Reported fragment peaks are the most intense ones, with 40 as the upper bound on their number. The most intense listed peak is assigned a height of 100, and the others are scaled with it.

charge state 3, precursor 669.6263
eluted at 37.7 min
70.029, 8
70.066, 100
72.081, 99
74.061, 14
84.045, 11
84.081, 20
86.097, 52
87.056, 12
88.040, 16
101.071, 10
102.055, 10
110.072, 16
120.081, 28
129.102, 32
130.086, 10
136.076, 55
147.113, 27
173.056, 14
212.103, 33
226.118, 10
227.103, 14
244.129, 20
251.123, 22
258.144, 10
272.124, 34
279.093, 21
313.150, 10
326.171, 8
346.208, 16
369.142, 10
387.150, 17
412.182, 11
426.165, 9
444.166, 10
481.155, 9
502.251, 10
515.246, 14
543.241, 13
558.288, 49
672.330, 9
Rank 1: N(deam)GVDGVYDSDPNTNPDAQK
Posterior probability: 98%
Modified residues: deamidation on N1; Mass error: +3.5 ppm; Bond coverage: 8 of 18; Organism: Fructobacillus tropaeoli; Neutral mass: 2005.857 Da; Order taken from the database: N1-G2, G5-V6, Y7-T13, P15-D16, A17-Q18
Peaks accounted for:
imm(P)	70.07
imm(V)	72.08
y1(2+)	74.06
imm(Q-NH3)	84.05
imm(K-NH3)	84.08
imm(N)	87.06
a1	88.04
imm(Q)	101.07
y1-H2O	129.10
y1-NH3	130.09
imm(Y)	136.08
y1	147.11
b2	173.06
internal PN	212.10
a3	244.13
y2-NH3	258.14
b3	272.12
internal PNT	313.15
y3	346.21
b4-H2O	369.14
b4	387.15
internal PDAQ	412.18
b5-H2O	426.17
internal YDSD	481.16
a6	515.25
b6	543.24
y5	558.29
y6	672.33

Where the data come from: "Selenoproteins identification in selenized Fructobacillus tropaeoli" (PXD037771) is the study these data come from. The sample was obtained from Fructobacillus tropaeoli. Conditions of this sample: strain: CRL 2034; material: cell-free extract; medium: MRSf; time: 24 h growth; extract: size-exclusion chromatography selenium peak fraction, trypsin digest. For digestion, trypsin was used. Spectra were acquired by HCD fragmentation; the instrument was Q Exactive HF.